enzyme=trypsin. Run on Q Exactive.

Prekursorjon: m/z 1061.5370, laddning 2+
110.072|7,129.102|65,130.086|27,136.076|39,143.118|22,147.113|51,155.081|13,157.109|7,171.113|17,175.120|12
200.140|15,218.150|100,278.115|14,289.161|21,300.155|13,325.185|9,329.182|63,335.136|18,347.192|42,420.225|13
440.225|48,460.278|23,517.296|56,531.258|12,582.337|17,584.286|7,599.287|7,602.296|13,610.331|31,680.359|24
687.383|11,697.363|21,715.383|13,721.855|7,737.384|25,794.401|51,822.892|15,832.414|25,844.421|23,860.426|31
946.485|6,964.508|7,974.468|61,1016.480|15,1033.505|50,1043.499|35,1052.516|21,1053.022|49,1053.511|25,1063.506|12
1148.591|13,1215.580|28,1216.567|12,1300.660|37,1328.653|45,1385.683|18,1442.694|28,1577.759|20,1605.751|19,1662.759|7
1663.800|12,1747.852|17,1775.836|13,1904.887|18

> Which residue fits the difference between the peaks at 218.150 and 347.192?
The distance between the peaks is 129.042, which fits the residue mass of glutamate (E), 129.043.

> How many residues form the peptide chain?
Number of residues: 21.

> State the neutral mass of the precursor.
2121.059 Da, i.e. (m/z − 1.00728) × 2.

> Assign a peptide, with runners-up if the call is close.
RGPEGLSYNSPGLGGYGLEAK, 0.99

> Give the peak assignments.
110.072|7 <unknown>,129.102|65 <y1-18>,130.086|27 <y1-17>,136.076|39 <immonium Y>,143.118|22 <int GL-28>,147.113|51 <y1>,155.081|13 <int GP>,157.109|7 <unknown>,171.113|17 <int GL>,175.120|12 <unknown>
200.140|15 <y2-18>,218.150|100 <y2>,278.115|14 <int YN>,289.161|21 <unknown>,300.155|13 <int EGL>,325.185|9 <int PGLG>,329.182|63 <y3-18>,335.136|18 <int GGYG>,347.192|42 <y3>,420.225|13 <unknown>
440.225|48 <b4>,460.278|23 <y4>,517.296|56 <y5>,531.258|12 <b10^2>,582.337|17 <a6>,584.286|7 <unknown>,599.287|7 <b12-18^2>,602.296|13 <unknown>,610.331|31 <b6>,680.359|24 <y6>
687.383|11 <unknown>,697.363|21 <b7>,715.383|13 <unknown>,721.855|7 <b15^2>,737.384|25 <y7>,794.401|51 <y8>,822.892|15 <b17-18^2>,832.414|25 <unknown>,844.421|23 <unknown>,860.426|31 <b8>
946.485|6 <y10-18>,964.508|7 <y10>,974.468|61 <b9>,1016.480|15 <unknown>,1033.505|50 <unknown>,1043.499|35 <b10-18>,1052.516|21 <p-18^2>,1053.022|49 <p-17^2>,1053.511|25 <unknown>,1063.506|12 <unknown>
1148.591|13 <y12>,1215.580|28 <b12>,1216.567|12 <unknown>,1300.660|37 <a13>,1328.653|45 <b13>,1385.683|18 <b14>,1442.694|28 <b15>,1577.759|20 <a16>,1605.751|19 <b16>,1662.759|7 <b17>
1663.800|12 <unknown>,1747.852|17 <unknown>,1775.836|13 <unknown>,1904.887|18 <b19>

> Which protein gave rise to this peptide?
ABC transporter (NCU04097, Q1K6V7), residues 265 to 285.

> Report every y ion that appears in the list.
y1, y2, y3, y4, y5, y6, y7, y8, y10 and y12.

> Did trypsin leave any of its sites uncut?
Missed after R1; count 1.